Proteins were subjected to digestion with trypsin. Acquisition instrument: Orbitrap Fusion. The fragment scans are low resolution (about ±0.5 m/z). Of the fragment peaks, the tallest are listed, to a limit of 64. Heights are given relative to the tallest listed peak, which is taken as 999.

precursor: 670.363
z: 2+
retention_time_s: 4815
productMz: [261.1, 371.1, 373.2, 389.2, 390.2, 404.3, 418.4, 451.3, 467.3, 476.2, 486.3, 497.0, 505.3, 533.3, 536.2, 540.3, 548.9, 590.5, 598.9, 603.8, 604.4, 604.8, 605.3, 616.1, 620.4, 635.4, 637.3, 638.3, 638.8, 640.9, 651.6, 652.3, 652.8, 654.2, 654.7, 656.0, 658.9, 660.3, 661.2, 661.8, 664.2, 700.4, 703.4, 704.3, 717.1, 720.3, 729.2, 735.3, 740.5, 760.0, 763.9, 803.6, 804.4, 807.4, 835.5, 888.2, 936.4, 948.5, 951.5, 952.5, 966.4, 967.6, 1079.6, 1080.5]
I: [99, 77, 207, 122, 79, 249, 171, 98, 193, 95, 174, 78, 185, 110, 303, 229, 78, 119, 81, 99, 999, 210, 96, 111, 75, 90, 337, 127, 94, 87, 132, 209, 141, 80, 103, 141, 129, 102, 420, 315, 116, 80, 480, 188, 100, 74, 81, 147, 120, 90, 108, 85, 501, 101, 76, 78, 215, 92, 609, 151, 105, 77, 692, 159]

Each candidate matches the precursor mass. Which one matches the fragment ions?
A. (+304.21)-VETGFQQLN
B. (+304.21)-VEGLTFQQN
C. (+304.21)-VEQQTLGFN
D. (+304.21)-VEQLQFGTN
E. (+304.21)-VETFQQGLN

The answer is B. Matched b and y ion counts: 5 for A, 13 for B, 5 for C, 5 for D and 4 for E.

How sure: confident, 99%
Assignments: 261.1: y2, 389.2: y3, 536.2: y4, 637.3: y5, 807.4: y7, 936.4: y8, 404.3: b1, 533.3: b2, 703.4: b4, 804.4: b5, 951.5: b6, 1079.6: b7, 371.1: y3-H2O, 620.4: y5-NH3, 505.3: a2, 661.2: precursor-H2O^2, 638.3: y5+i, 704.3: b4+i, 952.5: b6+i, 1080.5: b7+i